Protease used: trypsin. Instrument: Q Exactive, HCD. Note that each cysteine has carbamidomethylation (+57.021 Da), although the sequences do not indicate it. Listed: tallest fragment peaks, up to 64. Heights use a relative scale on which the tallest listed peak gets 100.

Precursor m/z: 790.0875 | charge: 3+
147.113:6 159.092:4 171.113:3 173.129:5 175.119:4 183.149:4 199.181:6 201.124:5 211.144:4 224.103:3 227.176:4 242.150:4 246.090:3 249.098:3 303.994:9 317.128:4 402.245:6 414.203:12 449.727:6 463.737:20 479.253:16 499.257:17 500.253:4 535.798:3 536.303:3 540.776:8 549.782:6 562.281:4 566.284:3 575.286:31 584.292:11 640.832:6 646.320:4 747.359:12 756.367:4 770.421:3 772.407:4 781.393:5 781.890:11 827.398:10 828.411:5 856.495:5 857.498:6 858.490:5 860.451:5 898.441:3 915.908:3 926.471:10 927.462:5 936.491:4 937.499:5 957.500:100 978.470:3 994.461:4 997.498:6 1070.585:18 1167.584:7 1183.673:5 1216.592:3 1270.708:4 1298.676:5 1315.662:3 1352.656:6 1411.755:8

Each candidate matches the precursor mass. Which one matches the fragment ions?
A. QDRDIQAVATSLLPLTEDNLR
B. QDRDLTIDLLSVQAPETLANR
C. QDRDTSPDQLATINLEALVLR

Answer: A (QDRDIQAVATSLLPLTEDNLR). Matching b and y ions: 21 for A, 1 for B and 1 for C.

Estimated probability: 0.99
Assignments:
175.12: y1
402.25: y3
646.32: y5
747.36: y6
860.45: y7
957.50: y8
479.25: y8++
1070.59: y9
535.80: y9++
1183.67: y10
1270.71: y11
756.37: b6
827.40: b7
414.20: b7++
926.47: b8
463.74: b8++
997.50: b9
499.26: b9++
549.78: b10++
1298.68: b12
1411.76: b13
500.25: y4-NH3
540.78: b10-H2O++
1167.58: b11-H2O
584.29: b11-H2O++
640.83: b12-H2O++
171.11: internal AV
173.13: internal SL-CO
183.15: internal LP-CO
199.18: internal LL-CO
201.12: internal SL
211.14: internal LP
227.18: internal LL
242.15: internal IQ
536.30: y9++ isotope